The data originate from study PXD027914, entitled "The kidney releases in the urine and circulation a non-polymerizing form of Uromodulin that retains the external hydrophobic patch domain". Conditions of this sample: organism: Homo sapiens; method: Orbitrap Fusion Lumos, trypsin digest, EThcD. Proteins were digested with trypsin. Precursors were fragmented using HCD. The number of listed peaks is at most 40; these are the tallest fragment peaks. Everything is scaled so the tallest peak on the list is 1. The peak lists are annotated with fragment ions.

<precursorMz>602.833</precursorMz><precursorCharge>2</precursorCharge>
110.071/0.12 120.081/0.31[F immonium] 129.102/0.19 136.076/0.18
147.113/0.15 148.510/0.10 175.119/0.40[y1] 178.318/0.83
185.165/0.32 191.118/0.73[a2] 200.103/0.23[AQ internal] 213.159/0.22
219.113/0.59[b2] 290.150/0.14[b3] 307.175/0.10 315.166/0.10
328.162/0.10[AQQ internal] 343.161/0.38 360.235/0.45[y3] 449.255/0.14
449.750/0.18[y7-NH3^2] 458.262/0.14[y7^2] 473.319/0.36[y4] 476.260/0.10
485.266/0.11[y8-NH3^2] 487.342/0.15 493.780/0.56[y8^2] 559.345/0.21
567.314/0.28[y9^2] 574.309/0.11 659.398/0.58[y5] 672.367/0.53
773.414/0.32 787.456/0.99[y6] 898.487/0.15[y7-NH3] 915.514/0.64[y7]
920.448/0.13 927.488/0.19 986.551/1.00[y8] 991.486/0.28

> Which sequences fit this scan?
AFAQQWLGKR - confident

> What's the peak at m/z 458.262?
m/z 458.262: y7^2, the last 7 residues (QQWLGKR), charge 2+.

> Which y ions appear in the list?
y1, y3, y4, y5, y6, y7, y8 and y9.

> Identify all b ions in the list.
b2 and b3.

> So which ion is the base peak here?
m/z 986.551, ion y8, the last 8 residues (AQQWLGKR), charge 1+.